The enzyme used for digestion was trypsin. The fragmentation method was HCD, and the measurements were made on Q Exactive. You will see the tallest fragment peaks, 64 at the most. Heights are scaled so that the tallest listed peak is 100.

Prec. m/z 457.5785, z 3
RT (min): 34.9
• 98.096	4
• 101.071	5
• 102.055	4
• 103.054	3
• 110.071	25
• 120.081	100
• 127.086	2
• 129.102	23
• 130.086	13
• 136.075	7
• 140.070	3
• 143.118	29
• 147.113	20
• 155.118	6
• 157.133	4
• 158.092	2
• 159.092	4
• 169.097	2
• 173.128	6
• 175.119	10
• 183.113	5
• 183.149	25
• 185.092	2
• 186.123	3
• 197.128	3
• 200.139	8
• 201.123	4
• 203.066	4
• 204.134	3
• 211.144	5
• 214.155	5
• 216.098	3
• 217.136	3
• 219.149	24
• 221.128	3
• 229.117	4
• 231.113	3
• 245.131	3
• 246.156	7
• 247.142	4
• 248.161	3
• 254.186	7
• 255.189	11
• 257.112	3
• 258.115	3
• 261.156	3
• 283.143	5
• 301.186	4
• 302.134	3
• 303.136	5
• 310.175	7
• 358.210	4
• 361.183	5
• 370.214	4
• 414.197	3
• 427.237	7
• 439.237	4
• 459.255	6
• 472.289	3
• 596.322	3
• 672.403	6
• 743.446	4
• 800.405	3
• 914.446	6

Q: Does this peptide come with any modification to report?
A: No, there is none to report.

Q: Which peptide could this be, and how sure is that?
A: FVPINGFHTGPGK, 0.99

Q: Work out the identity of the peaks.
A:
mz,ion
147.11,y(1)
204.13,y(2)
301.19,y(3)
358.21,y(4)
459.26,y(5)
800.41,y(8)
914.45,y(9)
247.14,b(2)
129.10,y(1)-H2O
130.09,y(1)-NH3
186.12,y(2)-H2O
221.13,y(5)-H2O 2+
219.15,a(2)
183.15,int. PI-CO
197.13,int. VP
211.14,int. PI
110.07,Imm-H
120.08,Imm-F

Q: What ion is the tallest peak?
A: The peak at m/z 120.081 comes from Imm-F, that is, the immonium ion of phenylalanine.

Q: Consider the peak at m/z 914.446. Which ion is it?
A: The signal at m/z 914.446 corresponds to y(9), namely the last 9 residues (NGFHTGPGK), charge 1+.

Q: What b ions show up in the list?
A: b2.